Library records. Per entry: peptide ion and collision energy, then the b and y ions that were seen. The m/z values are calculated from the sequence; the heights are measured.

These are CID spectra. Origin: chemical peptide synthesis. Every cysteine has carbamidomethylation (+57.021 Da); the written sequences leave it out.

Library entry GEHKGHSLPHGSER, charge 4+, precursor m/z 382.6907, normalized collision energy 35
151.413   0.01 (b4 3+)
170.420   0.01 (b5 3+)
175.119   0.05 (y1)
187.071   0.05 (b2)
196.100   0.01 (y3 2+)
224.611   0.01 (y4 2+)
226.616   0.01 (b4 2+)
228.114   0.01 (y6 3+)
245.117   0.01 (b7 3+)
293.141   0.02 (y5 2+)
304.162   0.05 (y2)
315.163   0.01 (b9 3+)
323.656   0.07 (b6 2+)
324.130   0.07 (b3)
340.505   0.05 (y9 3+)
341.667   0.07 (y6 2+)
359.513   0.10 (y10 3+)
360.849   0.25 (b10 3+)
367.172   0.06 (b7 2+)
391.194   0.04 (y3)
398.209   0.01 (y7 2+)
402.211   0.11 (y11 3+)
408.867   0.02 (b12 3+)
423.714   0.03 (b8 2+)
441.725   0.26 (y8 2+)
447.897   1.00 (y12 3+)
448.215   1.00 (y4)
451.881   0.12 (b13 3+)
452.225   0.12 (b4)
472.241   0.05 (b9 2+)
509.247   0.01 (b5)
510.254   0.02 (y9 2+)
538.765   0.03 (y10 2+)
540.770   0.01 (b10 2+)
569.281   0.01 (b11 2+)
585.274   0.02 (y5)
602.813   0.01 (y11 2+)
612.797   0.01 (b12 2+)
646.306   0.01 (b6)
671.342   0.01 (y12 2+)
682.327   0.03 (y6)
733.338   0.01 (b7)
735.863   0.01 (y13 2+)
795.411   0.01 (y7)
846.422   0.01 (b8)
882.443   0.01 (y8)

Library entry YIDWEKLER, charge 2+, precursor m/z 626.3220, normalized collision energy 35
175.119   0.01 (y1)
273.174   0.01 (y4 2+)
277.155   0.11 (b2)
304.162   0.05 (y2)
337.695   0.01 (y5 2+)
392.182   0.17 (b3)
417.246   0.16 (y3)
418.203   0.04 (b6 2+)
430.735   0.25 (y6 2+)
474.745   0.01 (b7 2+)
488.248   0.60 (y7 2+)
539.266   0.01 (b8 2+)
545.341   0.62 (y4)
578.261   0.04 (b4)
674.383   0.35 (y5)
707.304   0.07 (b5)
835.398   0.02 (b6)
860.462   0.40 (y6)
948.483   0.04 (b7)
975.489   1.00 (y7)
1077.525   0.09 (b8)
1088.573   0.02 (y8)

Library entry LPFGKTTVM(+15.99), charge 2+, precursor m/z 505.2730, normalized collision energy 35
166.053   0.06 (y1)
211.144   0.05 (b2)
265.122   0.02 (y2)
272.168   0.01 (b5 2+)
298.160   0.01 (y5 2+)
358.213   0.03 (b3)
366.169   0.01 (y3)
373.216   0.02 (b7 2+)
400.205   0.09 (y7 2+)
415.234   0.01 (b4)
422.750   0.01 (b8 2+)
448.731   1.00 (y8 2+)
467.217   0.01 (y4)
543.329   0.01 (b5)
595.312   0.02 (y5)
644.377   0.01 (b6)
652.333   0.12 (y6)
745.424   0.01 (b7)
799.402   0.22 (y7)
844.493   0.11 (b8)
896.455   0.03 (y8)

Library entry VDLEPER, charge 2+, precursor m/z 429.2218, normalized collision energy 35
175.119   0.01 (y1)
215.103   0.34 (b2)
304.162   0.01 (y2)
322.174   0.17 (y5 2+)
328.187   0.15 (b3)
379.688   0.01 (y6 2+)
401.214   1.00 (y3)
457.229   0.32 (b4)
530.257   0.38 (y4)
554.282   0.01 (b5)
643.341   0.90 (y5)
683.325   0.01 (b6)
758.368   0.14 (y6)